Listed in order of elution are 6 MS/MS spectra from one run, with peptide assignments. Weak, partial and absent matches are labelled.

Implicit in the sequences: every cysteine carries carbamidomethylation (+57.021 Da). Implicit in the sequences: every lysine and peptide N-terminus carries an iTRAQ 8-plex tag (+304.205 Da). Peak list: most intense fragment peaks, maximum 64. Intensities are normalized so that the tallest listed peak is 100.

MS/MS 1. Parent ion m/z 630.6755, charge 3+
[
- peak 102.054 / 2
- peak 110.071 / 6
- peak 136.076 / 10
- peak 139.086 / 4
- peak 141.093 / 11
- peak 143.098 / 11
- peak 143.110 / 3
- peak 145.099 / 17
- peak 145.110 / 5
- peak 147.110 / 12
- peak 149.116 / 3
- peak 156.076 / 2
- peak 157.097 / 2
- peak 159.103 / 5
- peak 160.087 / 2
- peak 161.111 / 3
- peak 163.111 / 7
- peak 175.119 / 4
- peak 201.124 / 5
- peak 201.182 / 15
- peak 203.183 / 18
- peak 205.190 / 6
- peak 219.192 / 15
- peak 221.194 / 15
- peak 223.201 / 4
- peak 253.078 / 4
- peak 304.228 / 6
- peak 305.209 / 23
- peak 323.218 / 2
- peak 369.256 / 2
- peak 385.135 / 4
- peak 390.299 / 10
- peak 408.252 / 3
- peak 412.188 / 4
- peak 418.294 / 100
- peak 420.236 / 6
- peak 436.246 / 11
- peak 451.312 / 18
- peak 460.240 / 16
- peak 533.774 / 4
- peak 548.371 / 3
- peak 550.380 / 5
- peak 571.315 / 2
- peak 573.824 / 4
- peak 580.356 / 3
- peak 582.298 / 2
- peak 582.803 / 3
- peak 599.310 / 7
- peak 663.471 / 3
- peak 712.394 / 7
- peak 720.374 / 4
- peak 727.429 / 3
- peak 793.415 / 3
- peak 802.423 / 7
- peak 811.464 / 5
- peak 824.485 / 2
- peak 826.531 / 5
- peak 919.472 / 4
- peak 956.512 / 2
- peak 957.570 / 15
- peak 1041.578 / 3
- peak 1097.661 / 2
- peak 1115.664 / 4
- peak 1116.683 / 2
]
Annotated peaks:
y1 +K: 451.312
y2 +E: 580.356
y3 +F: 727.429
y4 +P: 824.485
b1 +N[Deamidated]: 420.236
b5: 919.472
b5++: 460.240
b6++ +F: 533.774
b7++ +P: 582.298
y7-H2O++: 599.310
E immonium: 102.054
tag ion: 305.209
b7++ 13C: 582.803
Proposed sequence: N[Deamidated]RVEDFPFEK [leaning, 75%]
Observed mass: 1889.005 Da

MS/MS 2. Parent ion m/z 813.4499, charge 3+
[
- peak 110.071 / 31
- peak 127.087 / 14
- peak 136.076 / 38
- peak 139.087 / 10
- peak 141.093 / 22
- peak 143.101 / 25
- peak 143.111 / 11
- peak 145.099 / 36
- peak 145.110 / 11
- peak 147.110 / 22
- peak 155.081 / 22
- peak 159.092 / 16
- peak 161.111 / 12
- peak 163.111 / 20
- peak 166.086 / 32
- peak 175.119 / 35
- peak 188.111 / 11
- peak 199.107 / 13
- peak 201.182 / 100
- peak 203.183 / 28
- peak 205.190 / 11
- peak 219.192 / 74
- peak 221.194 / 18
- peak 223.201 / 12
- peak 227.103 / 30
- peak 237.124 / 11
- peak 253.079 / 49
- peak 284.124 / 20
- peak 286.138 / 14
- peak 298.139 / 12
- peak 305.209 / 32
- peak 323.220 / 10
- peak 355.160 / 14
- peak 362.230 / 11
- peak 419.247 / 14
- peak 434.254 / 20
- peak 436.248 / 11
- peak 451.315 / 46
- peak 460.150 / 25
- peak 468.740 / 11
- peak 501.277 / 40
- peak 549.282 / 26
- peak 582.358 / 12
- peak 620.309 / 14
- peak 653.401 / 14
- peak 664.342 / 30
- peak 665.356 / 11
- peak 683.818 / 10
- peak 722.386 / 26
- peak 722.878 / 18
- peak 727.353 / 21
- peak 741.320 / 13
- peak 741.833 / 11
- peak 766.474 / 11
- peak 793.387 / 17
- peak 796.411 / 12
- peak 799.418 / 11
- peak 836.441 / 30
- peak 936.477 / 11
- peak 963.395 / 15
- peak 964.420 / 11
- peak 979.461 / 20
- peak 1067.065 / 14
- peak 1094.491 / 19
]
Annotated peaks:
y1 +K: 451.315
y2 +M: 582.358
y3 +A: 653.401
y4 +I: 766.474
b1 +E: 434.254
b2 +D: 549.282
b3 +A: 620.309
b7++: 722.386
b9++ +ID: 836.441
Proposed sequence: EDAFKEDIDIAMK as its M+1 isotope [fairly confident, 90%]
Intensity explained: 15%
Observed mass: 2437.328 Da (M+1 peak)
Stretches of unproven order: F4-D7, I8-D9

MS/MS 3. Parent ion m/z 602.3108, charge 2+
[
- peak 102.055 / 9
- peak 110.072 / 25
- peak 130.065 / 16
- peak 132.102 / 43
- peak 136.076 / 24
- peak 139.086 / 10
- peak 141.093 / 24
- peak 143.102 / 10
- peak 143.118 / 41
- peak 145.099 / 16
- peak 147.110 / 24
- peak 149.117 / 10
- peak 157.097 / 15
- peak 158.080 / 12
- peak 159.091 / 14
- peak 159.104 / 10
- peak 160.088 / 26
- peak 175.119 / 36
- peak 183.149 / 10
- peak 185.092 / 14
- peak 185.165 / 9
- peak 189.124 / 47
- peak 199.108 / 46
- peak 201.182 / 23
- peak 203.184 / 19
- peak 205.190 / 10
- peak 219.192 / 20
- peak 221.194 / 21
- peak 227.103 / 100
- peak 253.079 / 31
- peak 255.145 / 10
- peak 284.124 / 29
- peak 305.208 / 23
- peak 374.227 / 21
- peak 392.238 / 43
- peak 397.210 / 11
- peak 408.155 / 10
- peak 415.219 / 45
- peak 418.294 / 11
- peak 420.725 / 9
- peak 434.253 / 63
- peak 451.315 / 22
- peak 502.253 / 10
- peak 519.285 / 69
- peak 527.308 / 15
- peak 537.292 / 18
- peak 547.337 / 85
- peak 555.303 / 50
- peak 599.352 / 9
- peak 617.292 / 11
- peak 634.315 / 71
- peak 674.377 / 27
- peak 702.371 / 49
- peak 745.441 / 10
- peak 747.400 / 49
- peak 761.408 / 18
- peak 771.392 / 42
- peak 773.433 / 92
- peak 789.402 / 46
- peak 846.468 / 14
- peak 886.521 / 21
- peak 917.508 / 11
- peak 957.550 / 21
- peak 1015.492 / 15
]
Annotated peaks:
y1 +L: 132.102
y2 +G: 189.124
y4 +PE: 415.219
y5 +S: 502.253
b1 +S: 392.238
b2 +Y: 555.303
b3 +F: 702.371
b4 +S: 789.402
b6 +PE: 1015.492
y4-H2O: 397.210
b2-H2O: 537.292
b4-H2O: 771.392
a2: 527.308
a3: 674.377
a4: 761.408
int(PEG): 284.124
E immonium: 102.055
Y immonium: 136.076
tag ion: 305.208
Proposed sequence: SYFSPEGL [confident, 98%]
Intensity explained: 32%
Observed mass: 1202.607 Da
Stretches of unproven order: P5-E6

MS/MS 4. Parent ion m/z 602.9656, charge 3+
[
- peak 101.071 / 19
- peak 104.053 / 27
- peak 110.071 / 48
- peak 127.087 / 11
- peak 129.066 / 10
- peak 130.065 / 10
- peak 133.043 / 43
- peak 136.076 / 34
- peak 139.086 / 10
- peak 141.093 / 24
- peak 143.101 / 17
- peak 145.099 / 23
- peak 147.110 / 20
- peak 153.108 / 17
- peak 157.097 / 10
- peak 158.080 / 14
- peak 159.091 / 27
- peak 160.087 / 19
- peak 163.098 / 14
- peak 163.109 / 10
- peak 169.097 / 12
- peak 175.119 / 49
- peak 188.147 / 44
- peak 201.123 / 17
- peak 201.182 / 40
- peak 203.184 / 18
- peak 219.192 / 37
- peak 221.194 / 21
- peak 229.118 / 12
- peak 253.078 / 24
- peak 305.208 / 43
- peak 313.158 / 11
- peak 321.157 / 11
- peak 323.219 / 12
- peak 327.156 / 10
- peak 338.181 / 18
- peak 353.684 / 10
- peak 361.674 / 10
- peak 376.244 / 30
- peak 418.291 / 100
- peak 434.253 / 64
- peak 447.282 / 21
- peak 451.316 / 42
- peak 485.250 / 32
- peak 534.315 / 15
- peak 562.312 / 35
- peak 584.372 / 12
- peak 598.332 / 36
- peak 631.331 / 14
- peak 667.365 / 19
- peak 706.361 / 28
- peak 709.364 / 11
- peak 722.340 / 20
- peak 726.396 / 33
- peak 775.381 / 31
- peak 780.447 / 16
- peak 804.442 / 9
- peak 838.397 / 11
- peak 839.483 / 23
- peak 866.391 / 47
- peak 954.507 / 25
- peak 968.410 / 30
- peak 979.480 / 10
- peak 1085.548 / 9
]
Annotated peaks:
y1 +R: 175.119
y2 +Y: 338.181
y3 +F: 485.250
y4 +L: 598.332
y5 +Q: 726.396
y6 +L: 839.483
y7 +D: 954.507
y8 +M: 1085.548
b1 +E: 434.253
b2 +Q: 562.312
b3 +C: 722.340
b5 +MD: 968.410
y2-NH3: 321.157
y5-NH3: 709.364
a2: 534.315
Q immonium: 101.071
M immonium: 104.053
C(cam) immonium: 133.043
Y immonium: 136.076
Proposed sequence: EQCMDLQLFYR [confident, 99%]
Intensity explained: 35%
Observed mass: 1805.875 Da
Stretches of unproven order: none

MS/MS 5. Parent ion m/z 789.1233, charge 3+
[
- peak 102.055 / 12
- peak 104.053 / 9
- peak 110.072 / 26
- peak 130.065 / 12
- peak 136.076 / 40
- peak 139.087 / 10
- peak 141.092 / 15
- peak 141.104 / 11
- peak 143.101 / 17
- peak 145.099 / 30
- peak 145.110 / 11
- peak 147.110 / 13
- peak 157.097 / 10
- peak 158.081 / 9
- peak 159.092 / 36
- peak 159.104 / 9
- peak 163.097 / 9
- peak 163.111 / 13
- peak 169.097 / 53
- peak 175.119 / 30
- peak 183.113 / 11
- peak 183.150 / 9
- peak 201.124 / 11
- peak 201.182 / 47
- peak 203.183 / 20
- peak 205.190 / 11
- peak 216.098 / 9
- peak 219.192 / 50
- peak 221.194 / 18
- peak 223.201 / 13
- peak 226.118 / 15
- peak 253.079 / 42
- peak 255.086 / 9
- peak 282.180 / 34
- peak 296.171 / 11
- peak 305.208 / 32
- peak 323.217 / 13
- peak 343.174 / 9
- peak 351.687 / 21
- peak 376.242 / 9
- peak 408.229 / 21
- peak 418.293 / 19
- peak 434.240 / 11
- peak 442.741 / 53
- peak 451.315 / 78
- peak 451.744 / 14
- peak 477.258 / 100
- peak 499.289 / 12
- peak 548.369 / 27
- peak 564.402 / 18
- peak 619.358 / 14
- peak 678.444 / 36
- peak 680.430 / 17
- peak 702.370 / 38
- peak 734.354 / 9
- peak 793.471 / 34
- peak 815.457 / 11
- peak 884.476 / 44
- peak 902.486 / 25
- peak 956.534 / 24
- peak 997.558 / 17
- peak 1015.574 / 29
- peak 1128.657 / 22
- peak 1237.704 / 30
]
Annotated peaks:
y1 +K: 451.315
y2 +L: 564.402
y3 +N: 678.444
y4 +N[Deamidated]: 793.471
y5 +Y: 956.534
y8 +PAL: 1237.704
y8++: 619.358
b2 +GD: 477.258
b4 +PQ: 702.370
b5 +L: 815.457
b6 +S: 902.486
b7 +L: 1015.574
b8 +I: 1128.657
b6-H2O: 884.476
b7-H2O: 997.558
int(IPA): 282.180
Y immonium: 136.076
Proposed sequence: GDPQLSLIPALYN[Deamidated]NLK [confident, 98%]
Intensity explained: 40%
Observed mass: 2364.348 Da
Stretches of unproven order: G1-D2, P3-Q4, P9-L11

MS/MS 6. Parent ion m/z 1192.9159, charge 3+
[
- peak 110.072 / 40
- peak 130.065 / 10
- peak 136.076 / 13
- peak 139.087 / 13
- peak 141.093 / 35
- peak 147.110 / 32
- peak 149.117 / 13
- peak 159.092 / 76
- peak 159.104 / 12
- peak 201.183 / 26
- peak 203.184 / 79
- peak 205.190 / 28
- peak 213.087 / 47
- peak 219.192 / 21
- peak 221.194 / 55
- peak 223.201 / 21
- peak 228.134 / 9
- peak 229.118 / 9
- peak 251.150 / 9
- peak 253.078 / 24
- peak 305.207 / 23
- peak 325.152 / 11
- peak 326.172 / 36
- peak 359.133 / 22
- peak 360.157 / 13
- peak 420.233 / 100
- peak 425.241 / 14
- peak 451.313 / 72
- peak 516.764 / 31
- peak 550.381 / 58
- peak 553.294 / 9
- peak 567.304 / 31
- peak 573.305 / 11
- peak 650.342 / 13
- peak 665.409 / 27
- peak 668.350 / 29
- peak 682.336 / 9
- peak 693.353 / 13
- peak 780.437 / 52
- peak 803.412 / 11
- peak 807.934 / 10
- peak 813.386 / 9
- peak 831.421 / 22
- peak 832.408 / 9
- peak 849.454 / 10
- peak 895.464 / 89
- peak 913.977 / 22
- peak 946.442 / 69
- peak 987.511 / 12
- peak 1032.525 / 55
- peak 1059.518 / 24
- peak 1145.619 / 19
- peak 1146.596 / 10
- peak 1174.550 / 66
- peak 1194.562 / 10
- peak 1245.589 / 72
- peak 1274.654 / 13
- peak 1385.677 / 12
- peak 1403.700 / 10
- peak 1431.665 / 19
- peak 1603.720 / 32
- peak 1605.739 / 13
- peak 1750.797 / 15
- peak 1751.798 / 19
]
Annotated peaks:
y1 +K: 451.313
y2 +V: 550.381
y3 +D: 665.409
y4 +D: 780.437
y5 +N[Deamidated]: 895.464
y6 +H: 1032.525
y6++: 516.764
y7 +L: 1145.619
y7++: 573.305
y8 +E: 1274.654
y11++ +LVQ: 807.934
y13++ +PD: 913.977
y14++ +F: 987.511
b1 +D: 420.233
b2 +F: 567.304
b3 +T: 668.350
b4 +Y: 831.421
b5 +D: 946.442
b6 +L: 1059.518
b7 +D: 1174.550
b8 +A: 1245.589
b9 +W: 1431.665
b11 +GD: 1603.720
b12 +F: 1750.797
y9-NH3: 1385.677
y9-NH3++: 693.353
b3-H2O: 650.342
int(PD): 213.087
int(VQ): 228.134
int(DL): 229.118
int(LH): 251.150
int(PDL): 326.172
int(WGD): 359.133
int(DFP): 360.157
int(PDLV): 425.241
int(PDLVQ): 553.294
int(PDLVQE): 682.336
H immonium: 110.072
Y immonium: 136.076
W immonium: 159.092
b12 13C: 1751.798
Proposed sequence: DFTYDLDAWGDFPDLVQELHN[Deamidated]DDVK [confident, 99%]
Intensity explained: 73%
Observed mass: 3575.726 Da
Stretches of unproven order: G10-D11, P13-D14, L15-Q17

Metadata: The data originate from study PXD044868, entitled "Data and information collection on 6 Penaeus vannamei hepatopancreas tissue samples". Taxon: Penaeus vannamei. The sample: material: hepatopancreas; treatment: white spot syndrome virus infection; time: 12 h post infection. Digested with trypsin. The instrument used was Q Exactive HF.